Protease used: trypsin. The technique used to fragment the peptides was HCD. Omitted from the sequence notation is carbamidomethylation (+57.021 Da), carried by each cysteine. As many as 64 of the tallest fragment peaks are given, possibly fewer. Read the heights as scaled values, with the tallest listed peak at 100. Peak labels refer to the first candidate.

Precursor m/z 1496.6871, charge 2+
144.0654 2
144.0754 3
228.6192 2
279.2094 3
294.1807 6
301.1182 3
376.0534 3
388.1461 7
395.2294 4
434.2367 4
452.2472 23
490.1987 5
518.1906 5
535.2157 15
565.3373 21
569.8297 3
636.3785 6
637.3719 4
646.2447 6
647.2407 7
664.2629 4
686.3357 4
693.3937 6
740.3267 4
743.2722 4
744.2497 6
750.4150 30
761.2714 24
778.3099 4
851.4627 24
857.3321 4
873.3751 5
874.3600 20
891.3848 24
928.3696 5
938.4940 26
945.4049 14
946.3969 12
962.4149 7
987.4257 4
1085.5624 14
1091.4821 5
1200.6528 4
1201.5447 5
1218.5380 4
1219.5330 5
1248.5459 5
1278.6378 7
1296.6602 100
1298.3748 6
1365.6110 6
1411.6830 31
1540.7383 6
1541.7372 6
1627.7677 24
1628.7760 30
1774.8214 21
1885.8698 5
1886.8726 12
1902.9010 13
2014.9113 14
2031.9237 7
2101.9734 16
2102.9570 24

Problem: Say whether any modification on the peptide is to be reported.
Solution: Modifications to report: none.

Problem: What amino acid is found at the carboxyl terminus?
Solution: Lysine (K).

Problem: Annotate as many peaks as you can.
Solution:
mz,ion
294.18,y2
395.23,y3
452.25,y4
565.34,y5
636.38,y6
693.39,y7
750.42,y8
851.46,y9
938.49,y10
1085.56,y11
1296.66,y13
1411.68,y14
1540.74,y15
1627.77,y16
1774.82,y17
1902.90,y18
2101.97,y20
388.15,b4
535.22,b5
664.26,b6
778.31,b7
891.38,b8
962.41,b9
1218.54,b11
1365.61,b12
434.24,y4-H2O
1278.64,y13-H2O
1885.87,y18-NH3
518.19,b5-NH3
646.24,b6-H2O
647.24,b6-NH3
761.27,b7-NH3
873.38,b8-H2O
874.36,b8-NH3
945.40,b9-NH3
1219.53,b11 iso1
1541.74,y15 iso1
1628.78,y16 iso1

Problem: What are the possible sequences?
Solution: SGENFENLAQQFSEDPNFSTGGALGTFK (99%)

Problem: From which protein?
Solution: Survival protein SurA (B9G79_00075, A0A1Z3NCZ6, Bdellovibrio bacteriovorus), residues 186 to 213.

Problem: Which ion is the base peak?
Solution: The peak at m/z 1296.6602 is the ion y13, which here means the last 13 residues (PNFSTGGALGTFK), charge 1+.

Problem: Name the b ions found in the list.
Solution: b4, b5, b6, b7, b8, b9, b11 and b12.